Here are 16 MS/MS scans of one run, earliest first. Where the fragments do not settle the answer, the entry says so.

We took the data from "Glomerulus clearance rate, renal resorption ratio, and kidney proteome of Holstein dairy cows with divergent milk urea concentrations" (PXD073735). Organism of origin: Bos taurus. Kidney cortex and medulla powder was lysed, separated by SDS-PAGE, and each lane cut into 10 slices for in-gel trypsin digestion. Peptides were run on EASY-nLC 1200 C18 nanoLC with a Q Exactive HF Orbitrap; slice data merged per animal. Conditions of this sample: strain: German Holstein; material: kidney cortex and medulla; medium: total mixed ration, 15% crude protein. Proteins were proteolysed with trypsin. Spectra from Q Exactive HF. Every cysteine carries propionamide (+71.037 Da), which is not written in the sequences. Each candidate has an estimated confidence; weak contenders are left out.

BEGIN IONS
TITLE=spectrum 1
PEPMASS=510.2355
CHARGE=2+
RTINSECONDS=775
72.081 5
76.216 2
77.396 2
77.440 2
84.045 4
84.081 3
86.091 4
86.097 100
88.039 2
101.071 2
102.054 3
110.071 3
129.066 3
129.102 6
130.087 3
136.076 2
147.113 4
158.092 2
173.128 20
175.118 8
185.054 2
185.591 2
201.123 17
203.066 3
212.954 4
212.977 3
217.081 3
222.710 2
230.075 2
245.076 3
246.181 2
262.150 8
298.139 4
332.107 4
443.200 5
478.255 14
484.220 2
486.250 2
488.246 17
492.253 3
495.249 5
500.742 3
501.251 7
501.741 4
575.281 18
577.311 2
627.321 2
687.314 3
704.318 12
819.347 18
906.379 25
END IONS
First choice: ISDQ[Deamidated]SPESR (confidence 0.99)
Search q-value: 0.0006
Organism: Bos taurus
Ions assigned: Imm-E-H2O (84.045), Imm-L/I (86.097), Imm-D (88.039), Imm-E (102.054), y1-NH3+ (158.092), a2+ (173.128), y1+ (175.118), internal SD-H2O (185.054), b2+ (201.123), internal SD (203.066), internal Q[Deamidated]S (217.081), internal DQ[Deamidated] (245.076), y2+ (262.150), b3-H2O+ (298.139), internal SDQ[Deamidated] (332.107), y4+ (488.246), y5+ (575.281), y6+ (704.318), y7+ (819.347), y8+ (906.379)

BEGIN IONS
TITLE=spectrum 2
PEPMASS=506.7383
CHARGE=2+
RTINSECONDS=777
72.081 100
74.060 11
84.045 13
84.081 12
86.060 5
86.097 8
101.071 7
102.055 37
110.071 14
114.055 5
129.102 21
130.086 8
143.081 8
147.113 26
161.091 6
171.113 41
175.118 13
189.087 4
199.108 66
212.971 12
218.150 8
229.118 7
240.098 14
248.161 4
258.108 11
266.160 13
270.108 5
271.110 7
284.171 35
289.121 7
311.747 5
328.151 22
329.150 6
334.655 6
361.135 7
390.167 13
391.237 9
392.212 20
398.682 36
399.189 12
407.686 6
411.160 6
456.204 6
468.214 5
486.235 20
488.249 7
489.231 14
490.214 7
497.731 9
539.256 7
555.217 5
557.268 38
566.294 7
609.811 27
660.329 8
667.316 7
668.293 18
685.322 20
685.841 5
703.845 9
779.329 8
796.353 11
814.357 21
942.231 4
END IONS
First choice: [Formyl]-AVEQASDHK (confidence 0.85)
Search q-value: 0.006
Organism: Bos taurus
Ions assigned: Imm-V (72.081), Imm-E-H2O (84.045), Imm-K-NH3 (84.081), Imm-Q (101.071), Imm-E (102.055), Imm-H (110.071), y1-H2O+ (129.102), y1-NH3+ (130.086), y1+ (147.113), a2+ (171.113), b2+ (199.108), internal VE (229.118), internal EQ-H2O (240.098), internal EQ (258.108), y2-H2O+ (266.160), y2+ (284.171), b3+ (328.151), y6-NH3++ (334.655), y7-H2O++ (398.682), y7++ (407.686), internal ASDH (411.160), b4+ (456.204), y4-H2O+ (468.214), y4+ (486.235), p-H2O++ (497.731), y5-H2O+ (539.256), y5+ (557.268), y6-H2O+ (667.316), y6-NH3+ (668.293), y6+ (685.322), y7-H2O+ (796.353), y7+ (814.357)

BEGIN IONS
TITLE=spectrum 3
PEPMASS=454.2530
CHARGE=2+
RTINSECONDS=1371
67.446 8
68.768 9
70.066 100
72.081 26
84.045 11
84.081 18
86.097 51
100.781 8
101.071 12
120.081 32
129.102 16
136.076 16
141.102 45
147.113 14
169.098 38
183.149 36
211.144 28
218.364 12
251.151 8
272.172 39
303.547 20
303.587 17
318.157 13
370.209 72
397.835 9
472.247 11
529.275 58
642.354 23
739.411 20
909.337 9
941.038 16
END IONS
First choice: PAPLGAEPR (confidence 0.99)
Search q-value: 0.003
Organism: Bos taurus
Ions assigned: Imm-P (70.066), Imm-E-H2O (84.045), Imm-L/I (86.097), a2+ (141.102), b2+ (169.098), internal PL-CO (183.149), internal PL (211.144), y2+ (272.172), y7++ (370.209), y4+ (472.247), y5+ (529.275), y6+ (642.354), y7+ (739.411)

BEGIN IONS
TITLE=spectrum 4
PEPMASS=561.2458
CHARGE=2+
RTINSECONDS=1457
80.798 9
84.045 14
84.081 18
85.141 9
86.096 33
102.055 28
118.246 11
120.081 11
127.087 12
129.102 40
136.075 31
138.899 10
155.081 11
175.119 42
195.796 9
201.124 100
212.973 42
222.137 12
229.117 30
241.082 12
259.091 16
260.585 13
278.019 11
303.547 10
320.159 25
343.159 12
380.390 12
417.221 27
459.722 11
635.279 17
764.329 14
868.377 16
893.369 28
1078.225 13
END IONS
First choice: DLEEW[Dioxidation]NQR (confidence 0.90)
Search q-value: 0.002
Ions assigned: Imm-E-H2O (84.045), Imm-L/I (86.096), Imm-E (102.055), y1+ (175.119), a2+ (201.124), b2+ (229.117), internal EE-H2O (241.082), internal EE (259.091), y3+ (417.221), y4+ (635.279), y5+ (764.329), y6+ (893.369)

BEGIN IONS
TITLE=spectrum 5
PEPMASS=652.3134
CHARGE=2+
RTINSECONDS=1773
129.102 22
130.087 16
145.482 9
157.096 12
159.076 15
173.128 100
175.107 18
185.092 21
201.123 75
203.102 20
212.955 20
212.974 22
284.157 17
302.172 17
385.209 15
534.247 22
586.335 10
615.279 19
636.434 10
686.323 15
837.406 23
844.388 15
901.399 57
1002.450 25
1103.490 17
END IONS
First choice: SLTTGGTASM[Oxidation]FSK (confidence 0.99)
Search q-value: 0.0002
Organism: Bos taurus
Ions assigned: y1-H2O+ (129.102), y1-NH3+ (130.087), internal TG (159.076), a2+ (173.128), internal TT-CO (175.107), internal TT-H2O (185.092), b2+ (201.123), internal TT (203.102), b3-H2O+ (284.157), b3+ (302.172), b4-H2O+ (385.209), y5+ (615.279), y6+ (686.323), y9-CH4SO+ (837.406), y8+ (844.388), y9+ (901.399), y10+ (1002.450), y11+ (1103.490)

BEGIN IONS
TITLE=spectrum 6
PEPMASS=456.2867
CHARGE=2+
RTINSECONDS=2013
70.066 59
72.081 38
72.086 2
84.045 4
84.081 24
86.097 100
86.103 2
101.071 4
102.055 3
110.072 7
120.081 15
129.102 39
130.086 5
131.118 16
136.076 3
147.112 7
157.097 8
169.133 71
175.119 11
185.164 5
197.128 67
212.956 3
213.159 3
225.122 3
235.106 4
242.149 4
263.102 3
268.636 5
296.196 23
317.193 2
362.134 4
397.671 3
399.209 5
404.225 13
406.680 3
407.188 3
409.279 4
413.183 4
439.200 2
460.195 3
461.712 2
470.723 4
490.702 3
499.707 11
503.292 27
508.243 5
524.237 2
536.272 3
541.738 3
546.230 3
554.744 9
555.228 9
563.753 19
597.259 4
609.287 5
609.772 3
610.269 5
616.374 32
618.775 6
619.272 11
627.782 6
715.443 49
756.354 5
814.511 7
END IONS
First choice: PVVIVSAAR (confidence 0.99)
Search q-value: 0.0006
Organism: Bos taurus
Ions assigned: Imm-P (70.066), Imm-V (72.081), Imm-L/I (86.097), a2+ (169.133), y1+ (175.119), internal VI-CO (185.164), b2+ (197.128), internal VI (213.159), b3+ (296.196), y3+ (317.193), y4+ (404.225), b4+ (409.279), y5+ (503.292), y6+ (616.374), y7+ (715.443), y8+ (814.511)

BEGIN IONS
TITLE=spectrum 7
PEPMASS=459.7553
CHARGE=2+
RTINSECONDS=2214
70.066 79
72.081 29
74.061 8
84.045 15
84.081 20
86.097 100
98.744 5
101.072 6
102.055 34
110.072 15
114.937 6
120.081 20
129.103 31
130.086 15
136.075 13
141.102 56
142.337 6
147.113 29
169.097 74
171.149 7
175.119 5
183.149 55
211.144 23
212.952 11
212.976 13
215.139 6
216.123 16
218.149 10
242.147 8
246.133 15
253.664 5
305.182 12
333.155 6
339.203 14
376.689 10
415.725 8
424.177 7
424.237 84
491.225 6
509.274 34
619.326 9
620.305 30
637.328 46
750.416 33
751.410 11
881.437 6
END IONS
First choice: APIQGFSAK (confidence 0.99)
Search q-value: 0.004
Organism: Bos taurus
Ions assigned: Imm-P (70.066), Imm-Q-NH3 (84.045), Imm-K-NH3 (84.081), Imm-L/I (86.097), Imm-Q (101.072), Imm-F (120.081), y1-H2O+ (129.103), y1-NH3+ (130.086), a2+ (141.102), y1+ (147.113), b2+ (169.097), internal PI-CO (183.149), internal PI (211.144), y2+ (218.149), y5-H2O++ (246.133), y3+ (305.182), internal QGF (333.155), internal PIQ (339.203), y8-NH3++ (415.725), y8++ (424.237), y5+ (509.274), y6-H2O+ (619.326), y6-NH3+ (620.305), y6+ (637.328), y7+ (750.416)

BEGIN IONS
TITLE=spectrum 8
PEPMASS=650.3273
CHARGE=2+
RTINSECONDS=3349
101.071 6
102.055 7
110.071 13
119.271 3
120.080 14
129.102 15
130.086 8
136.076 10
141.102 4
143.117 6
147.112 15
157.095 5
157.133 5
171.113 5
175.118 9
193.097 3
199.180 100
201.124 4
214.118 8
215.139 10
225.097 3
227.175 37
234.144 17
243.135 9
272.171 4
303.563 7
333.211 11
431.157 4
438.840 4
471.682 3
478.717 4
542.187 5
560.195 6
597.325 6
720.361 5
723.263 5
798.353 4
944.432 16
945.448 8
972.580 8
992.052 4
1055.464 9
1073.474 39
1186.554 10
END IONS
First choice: LLEEW[Dioxidation]TYVSK (confidence 0.90)
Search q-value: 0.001
Organism: Bos taurus
Ions assigned: Imm-E (102.055), y1-H2O+ (129.102), y1-NH3+ (130.086), Imm-Y (136.076), y1+ (147.112), a2+ (199.180), internal LE-CO (215.139), b2+ (227.175), y2+ (234.144), internal LE (243.135), y3+ (333.211), y5+ (597.325), y7+ (944.432), y8-H2O+ (1055.464), y8+ (1073.474), y9+ (1186.554)

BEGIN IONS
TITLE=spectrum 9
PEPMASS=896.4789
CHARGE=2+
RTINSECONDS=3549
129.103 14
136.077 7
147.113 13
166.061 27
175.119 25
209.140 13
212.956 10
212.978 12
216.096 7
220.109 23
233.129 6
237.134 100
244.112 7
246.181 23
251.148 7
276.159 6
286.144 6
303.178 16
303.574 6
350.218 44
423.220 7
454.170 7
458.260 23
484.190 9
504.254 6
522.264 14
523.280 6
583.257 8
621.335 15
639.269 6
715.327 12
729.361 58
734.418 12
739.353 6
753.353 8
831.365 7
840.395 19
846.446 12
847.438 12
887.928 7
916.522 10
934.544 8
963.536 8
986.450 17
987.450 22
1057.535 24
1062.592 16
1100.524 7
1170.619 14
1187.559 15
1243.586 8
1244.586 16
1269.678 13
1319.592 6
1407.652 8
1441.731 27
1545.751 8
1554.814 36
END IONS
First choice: VHLGDVISIQPCPDVK via the M+1 peak (confidence 0.99)
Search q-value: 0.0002
Organism: Bos taurus
Ions assigned: y1-H2O+ (129.103), y1+ (147.113), a2+ (209.140), b2+ (237.134), y2+ (246.181), internal HL (251.148), b3+ (350.218), y4+ (458.260), b5-H2O+ (504.254), b5+ (522.264), internal PCPDV (583.257), b6+ (621.335), y6+ (729.361), b7+ (734.418), y7-NH3+ (840.395), y15++ (846.446), b9-H2O+ (916.522), b9+ (934.544), y9+ (1057.535), b10+ (1062.592), y10+ (1170.619), y11+ (1269.678), y13+ (1441.731), y14+ (1554.814)

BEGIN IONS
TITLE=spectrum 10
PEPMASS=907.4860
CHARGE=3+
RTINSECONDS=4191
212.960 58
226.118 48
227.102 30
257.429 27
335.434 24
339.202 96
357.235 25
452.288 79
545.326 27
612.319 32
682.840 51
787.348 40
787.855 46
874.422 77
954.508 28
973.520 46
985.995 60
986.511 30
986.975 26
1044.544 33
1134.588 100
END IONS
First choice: LPQLPVTPGM[Oxidation]EGAGVVIAVGEGVNDRK via the M+1 peak (confidence 0.40); LPQLPVTP[Oxidation]GMEGAGVVIAVGEGVNDRK via the M+1 peak (confidence 0.15)
Ions assigned for the leading candidate: internal PQ (226.118), b3+ (339.202), b4+ (452.288), y20++ (985.995), y10+ (1044.544), y23++ (1134.588)

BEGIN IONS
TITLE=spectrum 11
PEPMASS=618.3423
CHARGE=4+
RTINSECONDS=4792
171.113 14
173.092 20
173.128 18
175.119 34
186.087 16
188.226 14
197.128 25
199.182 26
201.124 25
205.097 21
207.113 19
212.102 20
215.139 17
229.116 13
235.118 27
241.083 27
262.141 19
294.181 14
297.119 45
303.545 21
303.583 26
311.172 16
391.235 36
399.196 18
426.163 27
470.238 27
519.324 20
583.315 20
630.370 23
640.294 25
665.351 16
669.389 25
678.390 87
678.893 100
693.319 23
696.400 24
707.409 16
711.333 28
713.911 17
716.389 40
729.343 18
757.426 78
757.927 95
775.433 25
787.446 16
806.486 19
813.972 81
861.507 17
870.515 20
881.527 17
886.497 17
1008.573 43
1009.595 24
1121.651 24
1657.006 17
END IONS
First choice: EGQELTALLSAPHIQALLLAHDK via the M+2 peak (confidence 0.99)
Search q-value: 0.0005
Organism: Bos taurus
Ions assigned: internal TA (173.092), internal LS-CO (173.128), internal GQ (186.087), internal LT-H2O (197.128), internal LS (201.124), internal LT (215.139), internal PH (235.118), y2+ (262.141), y8+++ (294.181), b3-H2O+ (297.119), y3+ (399.196), b4-H2O+ (426.163), y4+ (470.238), y5+ (583.315), b6-H2O+ (640.294), b13-H2O++ (665.351), y12-H2O++ (669.389), y12++ (678.390), y12++ iso1 (678.893), y6+ (696.400), b7-H2O+ (711.333), y13++ (713.911), b7+ (729.343), y14++ (757.426), y14++ iso1 (757.927), y15++ (813.972), y16-H2O++ (861.507), y16++ (870.515), y9+ (1008.573), y10+ (1121.651)

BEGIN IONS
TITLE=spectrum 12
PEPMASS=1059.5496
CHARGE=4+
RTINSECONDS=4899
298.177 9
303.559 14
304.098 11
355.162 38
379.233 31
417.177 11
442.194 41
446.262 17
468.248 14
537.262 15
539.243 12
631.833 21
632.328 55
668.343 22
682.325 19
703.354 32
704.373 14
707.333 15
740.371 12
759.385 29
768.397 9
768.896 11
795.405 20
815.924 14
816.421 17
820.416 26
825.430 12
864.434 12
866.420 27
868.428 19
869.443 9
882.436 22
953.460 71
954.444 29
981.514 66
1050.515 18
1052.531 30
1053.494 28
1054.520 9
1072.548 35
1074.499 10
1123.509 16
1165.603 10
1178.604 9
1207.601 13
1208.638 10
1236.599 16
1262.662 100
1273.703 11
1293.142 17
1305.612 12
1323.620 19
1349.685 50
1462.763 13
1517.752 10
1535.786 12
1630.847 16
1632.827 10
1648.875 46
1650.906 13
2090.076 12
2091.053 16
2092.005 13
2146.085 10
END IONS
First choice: FLDVHGAQLPEQLSLPGSAEPPAICEISPLVSYAGEGLEK via the M+2 peak (confidence 0.90)
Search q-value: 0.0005
Organism: Bos taurus
Ions assigned: internal SLP (298.177), internal CE (304.098), internal PEQ (355.162), internal PPAI (379.233), internal ICE (417.177), internal PGSAE (442.194), y4+ (446.262), internal QLPE (468.248), internal PGSAEP (539.243), y12++ (631.833), y6+ (632.328), b12++ (668.343), internal PPAICE (682.325), y7+ (703.354), b7+ (740.371), b14-H2O++ (759.385), b14++ (768.397), b14++ iso1 (768.896), b15-H2O++ (815.924), b15-NH3++ (816.421), y8+ (866.420), b8+ (868.428), y9+ (953.460), b9+ (981.514), y10+ (1052.531), p-H2O++++ (1054.520), y20++ (1072.548), y11+ (1165.603), b11+ (1207.601), y12+ (1262.662), y25++ (1293.142), y13+ (1349.685), y14+ (1462.763), b14-H2O+ (1517.752), b14+ (1535.786), b15-H2O+ (1630.847), b15+ (1648.875), b20+ (2090.076)

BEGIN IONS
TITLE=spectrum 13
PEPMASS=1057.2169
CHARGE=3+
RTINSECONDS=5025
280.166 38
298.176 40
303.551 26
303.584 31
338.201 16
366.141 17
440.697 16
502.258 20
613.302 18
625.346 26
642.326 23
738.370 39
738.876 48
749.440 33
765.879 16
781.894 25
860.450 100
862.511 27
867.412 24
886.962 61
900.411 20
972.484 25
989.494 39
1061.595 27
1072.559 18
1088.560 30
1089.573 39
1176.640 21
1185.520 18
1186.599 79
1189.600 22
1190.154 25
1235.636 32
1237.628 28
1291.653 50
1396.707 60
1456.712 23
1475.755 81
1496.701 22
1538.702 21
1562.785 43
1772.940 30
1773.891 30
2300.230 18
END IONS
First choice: IQFHVLDAFDPLPISPSDDQALGYQLLR via the M+1 peak (confidence 0.90)
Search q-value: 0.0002
Organism: Bos taurus
Ions assigned: internal PIS-H2O (280.166), internal PIS (298.176), y5-NH3++ (338.201), b5+ (625.346), b11++ (642.326), y13++ (738.370), b13-NH3++ (738.876), y6+ (749.440), y14++ (781.894), y7+ (862.511), y16++ (886.962), y9+ (1061.595), y10+ (1176.640), b10+ (1186.599), y11+ (1291.653), b12+ (1396.707), y13+ (1475.755), y14+ (1562.785), y16+ (1772.940), b16-NH3+ (1773.891)

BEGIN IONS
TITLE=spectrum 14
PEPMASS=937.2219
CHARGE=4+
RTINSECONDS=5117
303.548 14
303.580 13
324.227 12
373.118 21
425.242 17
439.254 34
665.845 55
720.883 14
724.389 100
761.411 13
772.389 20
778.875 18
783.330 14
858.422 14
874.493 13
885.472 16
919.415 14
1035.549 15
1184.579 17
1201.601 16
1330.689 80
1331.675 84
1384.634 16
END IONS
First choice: ELSLAGNSLGDEGAQLLCESLLQPGCQLESLWVK via the M+3 peak (confidence 0.40); ELSLAGNSLGDEGAQ[Deamidated]LLCESLLQPGCQLESLWVK via the M+2 peak (confidence 0.10)
Ions assigned for the leading candidate: b4-H2O+ (425.242), y11++ (665.845), y12-H2O++ (720.883), y6+ (761.411), b8+ (772.389), y7+ (874.493), b9+ (885.472), y11+ (1330.689)

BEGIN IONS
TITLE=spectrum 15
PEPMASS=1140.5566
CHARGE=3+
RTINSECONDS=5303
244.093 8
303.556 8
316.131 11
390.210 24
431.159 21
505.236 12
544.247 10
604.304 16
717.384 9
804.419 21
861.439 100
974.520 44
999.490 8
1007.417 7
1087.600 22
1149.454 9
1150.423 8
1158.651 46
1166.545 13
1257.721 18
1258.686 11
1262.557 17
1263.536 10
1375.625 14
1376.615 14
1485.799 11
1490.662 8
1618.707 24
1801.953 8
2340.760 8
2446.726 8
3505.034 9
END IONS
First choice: DQDFHSGTFGGILNEPM[Oxidation]ADLVALLGSLVDASGR via the M+1 peak (confidence 0.95)
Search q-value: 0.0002
Organism: Bos taurus
Ions assigned: b2+ (244.093), internal PM[Oxidation]A (316.131), y4+ (390.210), internal PM[Oxidation]AD (431.159), y5+ (505.236), y6+ (604.304), y7+ (717.384), y8+ (804.419), y9+ (861.439), y10+ (974.520), y11+ (1087.600), b11+ (1149.454), y12+ (1158.651), b22++ (1166.545), y13+ (1257.721), b12+ (1262.557), b13+ (1375.625), y15+ (1485.799), b15+ (1618.707)

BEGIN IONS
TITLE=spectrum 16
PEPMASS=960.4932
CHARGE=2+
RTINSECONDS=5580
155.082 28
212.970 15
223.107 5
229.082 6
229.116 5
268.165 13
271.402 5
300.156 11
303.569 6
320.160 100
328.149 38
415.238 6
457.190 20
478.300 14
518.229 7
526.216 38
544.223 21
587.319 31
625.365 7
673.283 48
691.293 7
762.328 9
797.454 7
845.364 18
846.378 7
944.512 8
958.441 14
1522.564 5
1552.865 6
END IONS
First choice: [Formyl]-AEVESFATLFPLPGLPGF (confidence 0.90)
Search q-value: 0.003
Organism: Bos taurus
Ions assigned: internal PG (155.082), y2+ (223.107), b2+ (229.082), internal EV (229.116), internal LPG (268.165), a3+ (300.156), y3+ (320.160), b3+ (328.149), b4+ (457.190), internal PLPGL (478.300), b5-H2O+ (526.216), b5+ (544.223), y6+ (587.319), b6-H2O+ (673.283), b6+ (691.293), b7+ (762.328), y8+ (797.454), b8-H2O+ (845.364), b9-H2O+ (958.441)